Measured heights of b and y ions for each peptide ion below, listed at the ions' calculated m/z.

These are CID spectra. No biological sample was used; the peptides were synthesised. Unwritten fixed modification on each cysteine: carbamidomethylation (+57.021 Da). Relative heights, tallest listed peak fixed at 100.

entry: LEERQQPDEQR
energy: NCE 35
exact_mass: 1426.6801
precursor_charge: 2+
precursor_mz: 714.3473
peak_mz: [243.134,303.178,432.220,528.278,547.247,593.284,627.291,644.300,656.336,657.805,772.358,784.395,881.448,900.417,996.474,1125.517,1253.576]
int: [2.0,29.0,46.0,31.0,2.0,100.0,5.0,23.0,4.0,3.0,5.0,17.0,1.0,8.0,72.0,29.0,7.0]
ann: ["b2","y2","y3","b4","y4","y9^2+","b10^2+","y5","b5","y10^2+","y6","b6","b7","y7","b8","b9","b10"]

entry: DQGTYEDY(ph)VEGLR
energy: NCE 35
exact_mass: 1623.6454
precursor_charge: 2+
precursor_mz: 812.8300
peak_mz: [244.093,288.203,301.114,345.224,402.162,466.200,474.267,530.721,565.225,573.336,612.253,662.776,691.287,694.268,755.317,931.392,1052.324,1060.435,1151.393,1223.498,1280.435,1324.546,1337.457,1381.567,1450.541]
int: [15.0,10.0,10.0,46.0,40.0,7.0,85.0,23.0,9.0,82.0,8.0,24.0,97.0,10.0,58.0,9.0,40.0,4.0,30.0,76.0,26.0,20.0,5.0,100.0,22.0]
ann: ["b2","y2","b3","y3","b4","y7^2+","y4","y8^2+","b5","y5","y9^2+","y10^2+","y11^2+","b6","y12^2+","y7","b8","y8","b9","y9","b10","y10","b11","y11","b12"]

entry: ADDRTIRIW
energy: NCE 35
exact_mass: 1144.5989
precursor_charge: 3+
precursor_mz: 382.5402
peak_mz: [187.071,205.097,229.603,280.127,318.181,336.669,344.711,414.720,422.761,458.199,471.262,474.282,480.275,537.788,559.247,587.366]
int: [14.0,5.0,1.0,2.0,3.0,3.0,2.0,5.0,7.0,2.0,23.0,16.0,100.0,94.0,2.0,3.0]
ann: ["b2","y1","b4^2+","b5^2+","y2","b6^2+","y5^2+","b7^2+","y6^2+","b4","b8^2+","y3","y7^2+","y8^2+","b5","y4"]

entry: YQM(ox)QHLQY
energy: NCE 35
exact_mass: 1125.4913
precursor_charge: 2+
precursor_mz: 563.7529
peak_mz: [182.081,292.129,310.140,409.187,418.192,423.224,439.165,473.216,482.221,688.341,704.282,817.366,835.377,945.425]
int: [3.0,19.0,5.0,6.0,18.0,3.0,3.0,100.0,8.0,4.0,8.0,16.0,25.0,8.0]
ann: ["y1","b2","y2","b6^2+","y6^2+","y3","b3","b7^2+","y7^2+","y5","b5","b6","y6","b7"]

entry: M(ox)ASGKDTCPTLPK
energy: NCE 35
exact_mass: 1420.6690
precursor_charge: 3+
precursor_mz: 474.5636
peak_mz: [147.113,219.080,244.166,278.179,306.112,354.155,358.194,363.133,408.718,434.170,458.297,466.231,530.279,533.221,555.350,558.790,589.763,602.306,606.255,638.289,707.303,715.381,867.333]
int: [2.2,17.4,6.5,15.2,2.2,4.3,4.3,4.3,4.3,21.7,8.7,10.9,4.3,4.3,58.7,47.8,2.2,100.0,4.3,32.6,4.3,2.2,4.3]
ann: ["y1","b2","y2","y5^2+","b3","b7^2+","y6^2+","b4","y7^2+","b8^2+","y4","y8^2+","y9^2+","b10^2+","y5","y10^2+","b11^2+","y11^2+","b6","b12^2+","b7","y6","b8"]

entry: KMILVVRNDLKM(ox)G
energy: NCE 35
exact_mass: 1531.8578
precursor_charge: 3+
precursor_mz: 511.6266
peak_mz: [223.075,260.143,351.170,373.227,425.216,464.254,474.750,477.799,486.311,524.284,535.313,580.826,585.379,591.855,637.368,655.902,702.889,1182.703]
int: [6.0,2.0,1.0,2.0,1.0,10.0,4.0,1.0,3.0,3.0,10.0,16.0,1.0,6.0,31.0,23.0,100.0,4.0]
ann: ["y2","b2","y3","b3","y7^2+","y4","y8^2+","b8^2+","b4","y9^2+","b9^2+","y10^2+","b5","b10^2+","y11^2+","b11^2+","y12^2+","b10"]

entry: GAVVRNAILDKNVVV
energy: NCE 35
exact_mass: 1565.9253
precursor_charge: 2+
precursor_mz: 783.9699
peak_mz: [327.203,430.266,483.304,542.822,558.361,569.341,597.347,620.872,626.362,668.384,670.406,673.388,675.896,719.941,725.430,755.459,894.552,899.556,970.593,1009.579,1084.636,1137.674,1251.717]
int: [2.0,1.0,14.0,2.0,21.0,8.0,11.0,2.0,46.0,49.0,14.0,12.0,99.0,3.0,70.0,7.0,99.0,3.0,1.0,100.0,2.0,27.0,3.0]
ann: ["b4","y4","b5","y10^2+","y5","b11^2+","b6","y11^2+","b12^2+","b7","y12^2+","y6","b13^2+","y13^2+","b14^2+","y14^2+","b9","y8","y9","b10","y10","b11","b12"]

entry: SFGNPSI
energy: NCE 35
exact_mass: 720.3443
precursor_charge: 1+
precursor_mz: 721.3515
peak_mz: [219.134,235.108,292.129,316.187,406.172,430.230,487.251,503.225,590.257,634.320]
int: [3.0,9.0,2.0,100.0,46.0,7.0,14.0,9.0,33.0,1.0]
ann: ["y2","b2","b3","y3","b4","y4","y5","b5","b6","y6"]

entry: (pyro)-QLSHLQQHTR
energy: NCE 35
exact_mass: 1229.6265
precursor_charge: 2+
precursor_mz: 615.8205
peak_mz: [175.119,225.123,276.167,335.175,391.717,413.226,449.214,460.246,478.241,503.762,528.765,541.284,560.305,562.298,669.343,690.357,782.427,818.416,919.486,955.474,1056.522]
int: [3.0,3.0,16.0,1.0,2.0,32.0,65.0,39.0,2.0,31.0,4.0,52.0,2.0,46.0,100.0,37.0,76.0,26.0,3.0,16.0,6.0]
ann: ["y1","b2","y2","y5^2+","y6^2+","y3","b4","y7^2+","b8^2+","y8^2+","b9^2+","y4","y9^2+","b5","y5","b6","y6","b7","y7","b8","b9"]

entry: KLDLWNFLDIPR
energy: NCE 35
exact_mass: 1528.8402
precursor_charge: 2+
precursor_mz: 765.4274
peak_mz: [242.186,272.172,357.213,385.256,470.297,500.283,587.324,613.367,629.845,644.838,656.377,701.380,760.435,770.420,874.478,917.488,1030.572,1060.557,1145.599,1173.641,1258.683,1288.668,1355.736,1401.753]
int: [3.0,21.0,10.0,100.0,8.0,18.0,6.0,22.0,2.0,2.0,16.0,2.0,5.0,2.0,71.0,7.0,10.0,70.0,96.0,34.0,21.0,43.0,2.0,19.0]
ann: ["b2","y2","b3","y3","b4","y4","y9^2+","y5","b10^2+","y10^2+","b5","y11^2+","y6","b6","y7","b7","b8","y8","b9","y9","b10","y10","b11","y11"]

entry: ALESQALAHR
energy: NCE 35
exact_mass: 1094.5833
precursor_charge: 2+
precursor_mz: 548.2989
peak_mz: [175.119,185.128,312.178,314.171,348.201,383.215,391.717,401.203,456.238,461.243,496.299,512.780,529.262,567.336,600.299,695.395,713.383,782.427,784.420,911.469,921.479]
int: [14.0,23.0,43.0,10.0,3.0,100.0,32.0,8.0,90.0,2.0,70.0,28.0,16.0,91.0,22.0,46.0,15.0,91.0,12.0,61.0,28.0]
ann: ["y1","b2","y2","b3","y6^2+","y3","y7^2+","b4","y8^2+","b9^2+","y4","y9^2+","b5","y5","b6","y6","b7","y7","b8","y8","b9"]

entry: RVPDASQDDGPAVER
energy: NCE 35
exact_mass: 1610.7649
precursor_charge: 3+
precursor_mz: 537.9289
peak_mz: [175.119,234.632,256.177,270.150,286.164,304.162,313.666,314.674,353.230,372.188,377.696,403.230,429.701,435.209,468.257,474.267,492.723,493.731,521.233,569.760,571.320,572.765,605.278,626.326,628.341,630.279,654.813,678.805,719.334,728.339,743.368,754.384,858.395,869.411,984.438,986.454,1041.460]
int: [6.6,2.6,11.8,2.6,26.3,77.6,14.5,15.8,3.9,11.8,29.0,17.1,18.4,46.0,22.4,19.7,84.2,42.1,92.1,6.6,40.8,13.2,23.7,27.6,47.4,10.5,100.0,11.8,22.4,18.4,32.9,17.1,40.8,3.9,2.6,3.9,5.3]
ann: ["y1","b4^2+","b2","b5^2+","y5^2+","y2","b6^2+","y6^2+","b3","y7^2+","b7^2+","y3","y8^2+","b8^2+","b4","y4","b9^2+","y9^2+","b10^2+","b11^2+","y5","y11^2+","b12^2+","b6","y6","y12^2+","b13^2+","y13^2+","b14^2+","y14^2+","y7","b7","y8","b8","b9","y9","b10"]